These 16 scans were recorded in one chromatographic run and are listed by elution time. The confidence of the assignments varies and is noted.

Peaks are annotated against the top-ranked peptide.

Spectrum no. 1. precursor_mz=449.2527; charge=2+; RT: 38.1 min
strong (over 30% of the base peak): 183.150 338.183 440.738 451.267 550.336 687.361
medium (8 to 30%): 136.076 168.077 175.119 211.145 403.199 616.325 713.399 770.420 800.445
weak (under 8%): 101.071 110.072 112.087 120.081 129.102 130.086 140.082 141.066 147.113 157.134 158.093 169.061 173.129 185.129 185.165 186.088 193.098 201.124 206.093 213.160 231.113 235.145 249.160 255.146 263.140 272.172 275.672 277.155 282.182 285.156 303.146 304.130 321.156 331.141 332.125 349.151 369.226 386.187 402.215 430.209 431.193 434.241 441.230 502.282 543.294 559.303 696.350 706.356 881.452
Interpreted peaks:
- 175.119: y(1)
- 272.172: y(2)
- 502.282: y(4)
- 559.303: y(5)
- 616.325: y(6)
- 687.361: y(7)
- 800.445: y(8)
- 211.145: b(2)
- 282.182: b(3)
- 158.093: y(1)-NH3
- 255.146: y(2)-NH3
- 386.187: y(3)-NH3
- 183.150: a(2)
- 440.738: parent-NH3^2
- 157.134: internal LA-CO
- 185.129: internal LA
- 186.088: internal AGG
- 285.156: internal AGGV
- 112.087: immonium R-NH3
ID: PLAGGVMPR
Confidence: almost certain
Intensity explained: 51%; Bond coverage: 7 of 8; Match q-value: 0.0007; Protein: Galectin (Lgals3, A0A8C2MX39); Organism: Cricetulus griseus; Precursor neutral mass: 896.491 Da

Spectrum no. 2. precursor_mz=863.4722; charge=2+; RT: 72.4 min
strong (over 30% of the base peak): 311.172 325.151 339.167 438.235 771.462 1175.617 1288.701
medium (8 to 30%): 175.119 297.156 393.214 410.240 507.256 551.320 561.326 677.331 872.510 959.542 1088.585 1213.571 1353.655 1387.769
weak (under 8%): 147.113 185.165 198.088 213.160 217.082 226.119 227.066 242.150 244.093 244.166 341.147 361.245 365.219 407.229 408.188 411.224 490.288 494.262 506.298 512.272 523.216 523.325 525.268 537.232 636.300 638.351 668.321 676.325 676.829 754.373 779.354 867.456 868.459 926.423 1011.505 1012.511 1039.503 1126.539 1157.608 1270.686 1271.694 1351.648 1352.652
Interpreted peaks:
- 147.113: y(1)
- 361.245: y(3)
- 490.288: y(4)
- 561.326: y(5)
- 771.462: y(7)
- 872.510: y(8)
- 959.542: y(9)
- 1088.585: y(10)
- 1175.617: y(11)
- 1288.701: y(12)
- 1387.769: y(13)
- 339.167: b(4)
- 438.235: b(5)
- 551.320: b(6)
- 638.351: b(7)
- 1157.608: y(11)-H2O
- 1270.686: y(12)-H2O
- 311.172: a(4)
- 410.240: a(5)
- 523.325: a(6)
- 185.165: internal VI-CO
- 213.160: internal VI
- 217.082: internal SE
- 325.151: internal D[Dehydrated]GAV
- 411.224: internal PIAE
- 512.272: internal PIAET
- 1271.694: y(12)-H2O iso1
ID: ID[Dehydrated]GAVISESTPIAETIK
Confidence: highly likely
Intensity explained: 75%; Bond coverage: 11 of 16; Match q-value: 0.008; Precursor neutral mass: 1724.930 Da

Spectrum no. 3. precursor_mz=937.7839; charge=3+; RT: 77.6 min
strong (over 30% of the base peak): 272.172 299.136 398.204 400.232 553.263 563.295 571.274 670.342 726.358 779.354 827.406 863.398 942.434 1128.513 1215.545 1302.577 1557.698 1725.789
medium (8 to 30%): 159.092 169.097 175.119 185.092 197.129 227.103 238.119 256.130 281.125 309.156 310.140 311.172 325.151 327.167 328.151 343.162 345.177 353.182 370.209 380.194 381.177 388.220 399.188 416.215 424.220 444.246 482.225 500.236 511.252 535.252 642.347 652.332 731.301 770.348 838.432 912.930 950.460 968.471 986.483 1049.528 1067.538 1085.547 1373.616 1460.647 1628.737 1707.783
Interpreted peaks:
- 175.119: y(1)
- 272.172: y(2)
- 400.232: y(3)
- 563.295: y(4)
- 726.358: y(5)
- 827.406: y(6)
- 942.434: y(7)
- 1128.513: y(8)
- 1215.545: y(9)
- 1302.577: y(10)
- 1373.616: y(11)
- 1460.647: y(12)
- 1557.698: y(13)
- 779.354: y(13)^2
- 1628.737: y(14)
- 1725.789: y(15)
- 863.398: y(15)^2
- 912.930: y(16)^2
- 416.215: b(5)
- 986.483: b(11)
- 1085.547: b(12)
- 770.348: y(13)-H2O^2
- 1707.783: y(15)-H2O
- 299.136: b(4)-H2O
- 398.204: b(5)-H2O
- 968.471: b(11)-H2O
- 1067.538: b(12)-H2O
- 388.220: a(5)
- 169.097: internal PA
- 185.092: internal PS
- 197.129: internal VP
- 227.103: internal PE
- 238.119: internal APS-H2O
- 256.130: internal APS
- 310.140: internal PET-H2O
- 327.167: internal APSA
- 328.151: internal PET
- 343.162: internal PSAS
- 345.177: internal ASSV
- 353.182: internal PAPS
- 399.188: internal PETA
- 424.220: internal PAPSA
- 500.236: internal PETAT
- 511.252: internal PAPSAS
- 571.274: internal PETATA
- 159.092: immonium W
ID: AASSVPETATAVPAPSASSWDTYYQPR picked at isotope +1
Confidence: almost certain
Intensity explained: 81%; Bond coverage: 17 of 26; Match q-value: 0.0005; Protein: Phosphatidylserine lipase ABHD16A (A0A8C2M5Z4); Organism: Cricetulus griseus; Precursor neutral mass: 2810.330 Da (M+1 peak)

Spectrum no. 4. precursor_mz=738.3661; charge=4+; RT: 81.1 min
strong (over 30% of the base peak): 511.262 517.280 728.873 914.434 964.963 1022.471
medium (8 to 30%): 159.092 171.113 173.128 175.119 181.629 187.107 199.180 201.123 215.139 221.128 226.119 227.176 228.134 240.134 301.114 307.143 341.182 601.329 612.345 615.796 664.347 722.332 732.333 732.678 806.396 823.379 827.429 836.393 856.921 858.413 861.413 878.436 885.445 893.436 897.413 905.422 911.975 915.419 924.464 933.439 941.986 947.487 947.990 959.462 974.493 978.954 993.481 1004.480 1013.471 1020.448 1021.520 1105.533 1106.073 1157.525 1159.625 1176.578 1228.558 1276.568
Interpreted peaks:
- 307.143: y(2)
- 517.280: y(4)
- 664.347: y(5)
- 924.464: y(7)
- 1021.520: y(8)
- 511.262: y(8)^2
- 959.462: y(16)^2
- 964.963: b(16)^2
- 240.134: b(2)-H2O
ID: EKPQIIC[Carbamidomethyl]YPEAGHYIEPPYFPLC[Carbamidomethyl]K picked at isotope +1
Confidence: highly likely
Intensity explained: 18%; Bond coverage: 6 of 23; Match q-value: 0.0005; Precursor neutral mass: 2949.435 Da (M+1 peak)

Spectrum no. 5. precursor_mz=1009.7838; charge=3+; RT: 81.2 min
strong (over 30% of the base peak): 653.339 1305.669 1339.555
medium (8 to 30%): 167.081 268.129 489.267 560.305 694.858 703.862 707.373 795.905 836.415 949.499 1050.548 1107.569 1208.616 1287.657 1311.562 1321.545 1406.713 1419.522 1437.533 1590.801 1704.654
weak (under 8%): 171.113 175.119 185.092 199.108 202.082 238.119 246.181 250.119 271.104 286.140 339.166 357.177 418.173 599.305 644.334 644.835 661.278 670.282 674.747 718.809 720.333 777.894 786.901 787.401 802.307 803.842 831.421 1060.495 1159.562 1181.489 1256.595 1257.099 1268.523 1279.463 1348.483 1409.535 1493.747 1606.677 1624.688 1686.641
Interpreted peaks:
- 246.181: y(2)
- 489.267: y(5)
- 560.305: y(6)
- 707.373: y(7)
- 836.415: y(8)
- 949.499: y(9)
- 1050.548: y(10)
- 1107.569: y(11)
- 1208.616: y(12)
- 1305.669: y(13)
- 653.339: y(13)^2
- 1406.713: y(14)
- 703.862: y(14)^2
- 1493.747: y(15)
- 1590.801: y(16)
- 795.905: y(16)^2
- 831.421: y(17)^2
- 1256.595: y(24)^2
- 202.082: b(2)
- 1279.463: b(10)
- 1437.533: b(12)
- 1287.657: y(13)-H2O
- 644.334: y(13)-H2O^2
- 694.858: y(14)-H2O^2
- 786.901: y(16)-H2O^2
- 271.104: b(3)-H3PO4
- 418.173: b(4)-H3PO4
- 1181.489: b(10)-H3PO4
- 1268.523: b(11)-H3PO4
- 1348.483: b(11)-H2O
- 674.747: b(11)-H2O^2
- 1339.555: b(12)-H3PO4
- 1419.522: b(12)-H2O
- 670.282: b(12)-H3PO4^2
- 718.809: b(13)-H3PO4^2
- 802.307: b(14)-H2O^2
- 1624.688: b(15)-H3PO4
- 1704.654: b(15)-H2O
- 1409.535: a(12)
- 167.081: internal PS-H2O
- 171.113: internal TP-CO
- 185.092: internal PS
- 199.108: internal TP
- 268.129: internal PST-H2O
- 286.140: internal PST
- 357.177: internal APST
- 599.305: internal PTGTLE
- 644.835: y(13)-H2O^2 iso1
- 787.401: y(16)-H2O^2 iso1
- 1257.099: y(24)^2 iso1
ID: SNS[Phospho]FSDEREFSAPSTPTGTLEFAGGEVK
Confidence: highly likely
Competing matches: SNSFS[Phospho]DEREFSAPSTPTGTLEFAGGEVK (less likely)
Positional isomers that this scan does not fully resolve.
Intensity explained: 89%; Bond coverage: 17 of 27; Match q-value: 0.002; Precursor neutral mass: 3026.330 Da

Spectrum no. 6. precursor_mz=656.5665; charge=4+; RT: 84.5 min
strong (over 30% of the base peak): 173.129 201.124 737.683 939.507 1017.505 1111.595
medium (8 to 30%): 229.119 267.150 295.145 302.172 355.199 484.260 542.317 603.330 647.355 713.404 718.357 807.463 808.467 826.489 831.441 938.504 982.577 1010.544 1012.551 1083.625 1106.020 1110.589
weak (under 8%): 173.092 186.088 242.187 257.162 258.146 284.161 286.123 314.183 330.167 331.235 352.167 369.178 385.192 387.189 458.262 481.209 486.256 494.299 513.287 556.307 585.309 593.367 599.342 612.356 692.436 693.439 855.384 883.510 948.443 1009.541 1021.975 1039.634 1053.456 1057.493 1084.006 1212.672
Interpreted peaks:
- 948.443: y(18)^2
- 1021.975: y(19)^2
- 1057.493: y(20)^2
- 1106.020: y(21)^2
- 186.088: b(3)
- 242.187: y(2)-H2O
ID: AGGAGVPAFYTSTGYGTLVQEGGSPIK and a calcium ion in place of two protons (+37.947 Da), position not fixed by the fragments
Confidence: less likely
Precursor neutral mass: 2622.237 Da

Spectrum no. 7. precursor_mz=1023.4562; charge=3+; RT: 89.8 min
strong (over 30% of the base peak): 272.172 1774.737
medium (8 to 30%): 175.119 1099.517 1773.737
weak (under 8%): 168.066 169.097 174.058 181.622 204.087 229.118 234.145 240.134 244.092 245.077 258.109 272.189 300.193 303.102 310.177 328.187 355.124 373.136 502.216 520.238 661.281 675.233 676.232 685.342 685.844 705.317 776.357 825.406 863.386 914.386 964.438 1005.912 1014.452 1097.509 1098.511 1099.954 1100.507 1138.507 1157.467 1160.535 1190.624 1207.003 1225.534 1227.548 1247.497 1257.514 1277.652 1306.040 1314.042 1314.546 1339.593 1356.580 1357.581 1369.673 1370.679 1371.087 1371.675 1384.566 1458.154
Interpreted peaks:
- 234.145: y(2)
- 520.238: y(5)
- 705.317: y(7)
- 776.357: y(8)
- 863.386: y(9)
- 964.438: y(10)
- 1138.507: y(12)
- 1225.534: y(13)
- 1356.580: y(14)
- 502.216: b(5)
- 1357.581: y(14) iso1
ID: GSDELFSTC[Carbamidomethyl]VSNGPFIMSSSTSAANGNDSK picked at isotope +1
Confidence: more likely than not
Competing matches: GSDELFSTC[Carbamidomethyl]VSN[Deamidated]GPFIMSSSTSAANGNDSK (less likely)
Deamidation and a 13C precursor both add about 1 Da.
Precursor neutral mass: 3067.347 Da (M+1 peak)

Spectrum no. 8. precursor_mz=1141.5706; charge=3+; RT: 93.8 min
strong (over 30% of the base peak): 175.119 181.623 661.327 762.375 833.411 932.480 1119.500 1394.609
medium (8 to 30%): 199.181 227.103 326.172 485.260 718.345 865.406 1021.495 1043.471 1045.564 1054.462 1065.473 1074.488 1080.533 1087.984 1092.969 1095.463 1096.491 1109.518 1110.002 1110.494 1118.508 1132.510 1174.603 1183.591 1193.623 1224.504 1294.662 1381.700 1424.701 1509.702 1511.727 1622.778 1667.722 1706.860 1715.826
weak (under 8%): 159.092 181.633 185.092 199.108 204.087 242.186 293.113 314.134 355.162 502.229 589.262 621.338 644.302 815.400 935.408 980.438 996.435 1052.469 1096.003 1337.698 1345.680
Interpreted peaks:
- 175.119: y(1)
- 661.327: y(6)
- 762.375: y(7)
- 833.411: y(8)
- 932.480: y(9)
- 1045.564: y(10)
- 1174.603: y(11)
- 1424.701: y(13)
- 1511.727: y(14)
- 1715.826: y(16)
- 242.186: b(2)
- 1080.533: b(9)
- 1193.623: b(10)
- 1294.662: b(11)
- 1381.700: b(12)
- 1706.860: b(15)
- 644.302: y(6)-NH3
- 815.400: y(8)-H2O
- 185.092: internal SP
- 199.108: internal TP
- 227.103: internal PE
- 293.113: internal YE
- 314.134: internal SPE
- 326.172: internal PEV
- 355.162: internal PEQ
- 502.229: internal PEQF
- 589.262: internal PEQFS
ID: LKPEQFSSYLTSPEVGFSSYELVATPSNTSR picked at isotope +1
Confidence: almost certain
Intensity explained: 57%; Bond coverage: 15 of 30; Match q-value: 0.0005; Precursor neutral mass: 3421.690 Da (M+1 peak)

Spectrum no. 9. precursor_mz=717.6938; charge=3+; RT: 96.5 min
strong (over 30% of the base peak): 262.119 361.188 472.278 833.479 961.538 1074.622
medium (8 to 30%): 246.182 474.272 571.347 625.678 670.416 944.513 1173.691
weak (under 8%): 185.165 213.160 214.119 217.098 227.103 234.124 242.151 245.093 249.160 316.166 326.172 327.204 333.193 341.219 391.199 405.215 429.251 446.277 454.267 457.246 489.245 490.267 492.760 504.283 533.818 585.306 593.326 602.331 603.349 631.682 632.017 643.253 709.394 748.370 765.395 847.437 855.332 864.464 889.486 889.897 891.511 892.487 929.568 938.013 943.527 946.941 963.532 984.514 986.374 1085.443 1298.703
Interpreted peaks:
- 929.568: y(8)
- 533.818: y(9)^2
- 631.682: y(16)^3
- 643.253: b(5)
- 855.332: b(7)
- 986.374: b(8)
- 1085.443: b(9)
- 889.897: b(15)^2
- 938.013: y(16)-H2O^2
- 632.017: y(16)^3 iso1
ID: C[Pyro-carbamidomethyl]DIRDPDMVHNTVLELIK
Confidence: less likely
Precursor neutral mass: 2150.060 Da

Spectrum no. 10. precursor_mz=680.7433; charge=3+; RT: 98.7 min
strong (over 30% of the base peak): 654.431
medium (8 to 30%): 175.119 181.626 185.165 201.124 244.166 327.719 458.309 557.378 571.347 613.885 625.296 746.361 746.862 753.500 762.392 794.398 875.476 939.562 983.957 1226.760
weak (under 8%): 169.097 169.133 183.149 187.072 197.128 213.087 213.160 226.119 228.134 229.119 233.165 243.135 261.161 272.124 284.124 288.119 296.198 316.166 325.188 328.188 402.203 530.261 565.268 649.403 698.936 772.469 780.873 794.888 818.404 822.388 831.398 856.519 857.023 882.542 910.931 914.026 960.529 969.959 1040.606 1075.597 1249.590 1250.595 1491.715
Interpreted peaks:
- 244.166: y(2)
- 1226.760: y(12)
- 613.885: y(12)^2
- 649.403: y(13)^2
- 698.936: y(14)^2
- 772.469: y(15)^2
- 856.519: y(17)^2
- 571.347: y(17)^3
- 914.026: y(18)^2
- 213.160: b(2)
- 328.188: b(3)
- 185.165: a(2)
- 857.023: y(17)^2 iso1
ID: LVDPAFVAPLLHAPALVAPK picked at isotope +1
Confidence: highly likely
Intensity explained: 17%; Bond coverage: 7 of 19; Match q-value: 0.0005; Precursor neutral mass: 2039.208 Da (M+1 peak)

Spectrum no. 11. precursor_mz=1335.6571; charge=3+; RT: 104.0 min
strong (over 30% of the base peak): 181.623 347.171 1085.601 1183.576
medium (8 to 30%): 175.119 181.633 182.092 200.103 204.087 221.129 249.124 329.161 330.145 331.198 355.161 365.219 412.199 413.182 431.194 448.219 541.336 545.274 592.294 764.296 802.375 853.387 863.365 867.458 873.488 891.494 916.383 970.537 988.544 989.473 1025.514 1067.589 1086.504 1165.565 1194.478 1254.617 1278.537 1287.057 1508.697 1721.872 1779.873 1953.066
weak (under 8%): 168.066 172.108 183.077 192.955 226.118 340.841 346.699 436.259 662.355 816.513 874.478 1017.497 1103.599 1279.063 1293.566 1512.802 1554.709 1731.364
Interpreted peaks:
- 331.198: y(3)
- 541.336: y(5)
- 989.473: y(9)
- 1183.576: y(11)
- 592.294: y(11)^2
- 1254.617: y(12)
- 1025.514: y(21)^2
- 200.103: b(2)
- 347.171: b(3)
- 448.219: b(4)
- 545.274: b(5)
- 891.494: y(9)-H3PO4
- 988.544: y(10)-H3PO4
- 1085.601: y(11)-H3PO4
- 1165.565: y(11)-H2O
- 182.092: b(2)-H2O
- 183.077: b(2)-NH3
- 329.161: b(3)-H2O
- 330.145: b(3)-NH3
- 431.194: b(4)-NH3
- 802.375: b(8)-H2O
- 1194.478: b(11)-NH3
- 1293.566: b(12)-NH3
- 172.108: a(2)
- 221.129: internal FT-CO
- 249.124: internal FT
- 365.219: internal PPAV
- 436.259: internal PPAVA
ID: QAFTPSSTMMEVFLQEKPPAVATSTAAPPPPSS[Phospho]PLPSK
Confidence: more likely than not
Competing matches: QAFTPSSTMMEVFLQEKPPAVATSTAAPPPPS[Phospho]SPLPSK (less likely)
Positional isomers that this scan does not fully resolve.
Precursor neutral mass: 4003.949 Da

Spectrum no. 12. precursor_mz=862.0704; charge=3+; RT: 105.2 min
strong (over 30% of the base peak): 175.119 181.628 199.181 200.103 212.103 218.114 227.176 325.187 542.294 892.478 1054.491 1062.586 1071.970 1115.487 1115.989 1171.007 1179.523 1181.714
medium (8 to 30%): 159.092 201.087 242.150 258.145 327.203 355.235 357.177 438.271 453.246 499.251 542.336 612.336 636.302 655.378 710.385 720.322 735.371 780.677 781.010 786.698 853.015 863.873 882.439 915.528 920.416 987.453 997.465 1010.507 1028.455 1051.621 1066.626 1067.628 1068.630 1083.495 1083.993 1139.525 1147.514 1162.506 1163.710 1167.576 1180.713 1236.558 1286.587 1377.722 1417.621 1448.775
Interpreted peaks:
- 636.302: y(5)
- 735.371: y(6)
- 882.439: y(7)
- 997.465: y(8)
- 1054.491: y(9)
- 1167.576: y(10)
- 863.873: y(15)^2
- 920.416: y(16)^2
- 1028.455: y(18)^2
- 1071.970: y(19)^2
- 1115.487: y(20)^2
- 1179.523: y(21)^2
- 227.176: b(2)
- 355.235: b(3)
- 1286.587: b(12)
- 1417.621: b(13)
- 258.145: y(2)-H2O
- 1083.495: y(20)-CH4SO^2
- 1147.514: y(21)-CH4SO^2
- 1171.007: y(21)-NH3^2
- 199.181: a(2)
- 1083.993: y(20)-CH4SO^2 iso1
- 1115.989: y(20)^2 iso1
ID: ILQSSSEIGYDAMLGDFVNM[Oxidation]VEK and a sodium ion in place of a proton (+21.982 Da), position not fixed by the fragments
Confidence: highly likely
Precursor neutral mass: 2583.189 Da

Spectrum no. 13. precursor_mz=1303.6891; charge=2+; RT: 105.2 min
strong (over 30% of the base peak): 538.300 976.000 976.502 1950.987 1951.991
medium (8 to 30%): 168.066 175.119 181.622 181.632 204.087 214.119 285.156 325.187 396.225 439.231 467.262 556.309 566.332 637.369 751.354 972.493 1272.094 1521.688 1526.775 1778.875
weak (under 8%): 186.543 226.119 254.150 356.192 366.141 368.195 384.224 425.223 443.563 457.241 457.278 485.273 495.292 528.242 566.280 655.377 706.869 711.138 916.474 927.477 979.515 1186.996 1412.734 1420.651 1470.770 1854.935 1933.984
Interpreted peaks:
- 175.119: y(1)
- 972.493: y(10)
- 1412.734: y(14)
- 706.869: y(14)^2
- 1526.775: y(16)
- 927.477: y(19)^2
- 1950.987: y(20)
- 976.000: y(20)^2
- 214.119: b(3)
- 285.156: b(4)
- 356.192: b(5)
- 457.241: b(6)
- 556.309: b(7)
- 655.377: b(8)
- 439.231: b(6)-H2O
- 538.300: b(7)-H2O
- 637.369: b(8)-H2O
- 226.119: internal GPA
- 254.150: internal VGP
- 425.223: internal VPPM
- 976.502: y(20)^2 iso1
- 1951.991: y(20) iso1
ID: AAAAATVVPPMVGGPPFVGPVGFGPADR picked at isotope +1
Confidence: highly likely
Intensity explained: 67%; Bond coverage: 11 of 27; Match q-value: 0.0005; Precursor neutral mass: 2605.364 Da (M+1 peak)

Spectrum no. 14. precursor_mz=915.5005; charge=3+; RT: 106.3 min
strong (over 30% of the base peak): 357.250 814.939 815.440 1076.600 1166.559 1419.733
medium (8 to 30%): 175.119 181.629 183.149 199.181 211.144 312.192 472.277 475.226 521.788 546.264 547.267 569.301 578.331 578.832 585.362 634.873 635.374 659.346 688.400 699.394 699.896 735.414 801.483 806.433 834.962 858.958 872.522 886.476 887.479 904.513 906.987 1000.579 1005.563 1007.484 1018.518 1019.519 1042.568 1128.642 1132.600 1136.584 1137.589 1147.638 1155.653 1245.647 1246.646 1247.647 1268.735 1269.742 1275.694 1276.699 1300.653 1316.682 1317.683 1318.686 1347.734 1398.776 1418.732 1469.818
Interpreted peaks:
- 357.250: y(3)
- 472.277: y(4)
- 585.362: y(5)
- 904.513: y(8)
- 1005.563: y(9)
- 1076.600: y(10)
- 1147.638: y(11)
- 1042.568: b(10)
- 521.788: b(10)^2
- 1155.653: b(11)
- 578.331: b(11)^2
- 1268.735: b(12)
- 634.873: b(12)^2
- 699.394: b(13)^2
- 578.832: b(11)^2 iso1
- 635.374: b(12)^2 iso1
- 1269.742: b(12) iso1
ID: GIIRPGTAFELLEAQ[Deamidated]AATGYVIDPIK
Confidence: less likely
Precursor neutral mass: 2743.480 Da

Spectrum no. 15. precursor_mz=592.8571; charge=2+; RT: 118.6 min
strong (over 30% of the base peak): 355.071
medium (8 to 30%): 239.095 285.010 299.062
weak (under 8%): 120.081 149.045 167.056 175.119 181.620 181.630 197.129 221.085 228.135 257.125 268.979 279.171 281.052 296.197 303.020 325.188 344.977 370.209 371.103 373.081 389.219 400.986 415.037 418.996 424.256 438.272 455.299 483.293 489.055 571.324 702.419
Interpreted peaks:
- 279.171: y(2)
- 702.419: y(6)
- 257.125: b(3)
- 370.209: b(4)
- 483.293: b(5)
- 389.219: y(3)-H2O
- 455.299: a(5)
- 120.081: immonium F
ID: AGQLLPVVQFL
Confidence: more likely than not
Precursor neutral mass: 1183.700 Da

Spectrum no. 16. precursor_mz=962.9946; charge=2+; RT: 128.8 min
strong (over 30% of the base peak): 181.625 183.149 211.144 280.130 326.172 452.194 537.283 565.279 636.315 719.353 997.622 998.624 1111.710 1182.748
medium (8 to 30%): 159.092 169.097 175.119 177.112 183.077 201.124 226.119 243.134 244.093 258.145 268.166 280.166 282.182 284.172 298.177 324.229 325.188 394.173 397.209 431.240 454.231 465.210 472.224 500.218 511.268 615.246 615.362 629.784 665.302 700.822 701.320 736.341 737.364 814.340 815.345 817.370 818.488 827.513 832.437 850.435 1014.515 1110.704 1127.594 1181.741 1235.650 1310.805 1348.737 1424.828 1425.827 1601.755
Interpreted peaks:
- 701.320: y(5)
- 1014.515: y(8)
- 1127.594: y(9)
- 1601.755: y(13)
- 211.144: b(2)
- 324.229: b(3)
- 183.149: a(2)
ID: PILSEEELSLLDEFYK
Confidence: about even
Precursor neutral mass: 1923.975 Da

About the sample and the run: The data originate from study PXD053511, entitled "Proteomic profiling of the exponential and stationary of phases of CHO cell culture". The sample under study is from Cricetulus griseus. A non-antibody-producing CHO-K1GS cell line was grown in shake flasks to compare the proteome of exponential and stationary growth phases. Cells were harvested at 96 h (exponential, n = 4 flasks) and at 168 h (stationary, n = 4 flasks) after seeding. Conditions of this sample: strain: CHO-K1GS (non-antibody producing); material: cell pellet; medium: CD FortiCHO with 4 mM L-glutamine; treatment: cycloheximide before harvest; dose: 100 µg/ml for 5 min; time: 96 h (exponential phase). The enzyme used for digestion was trypsin. MS2 spectra: HCD, acquired on Orbitrap Eclipse.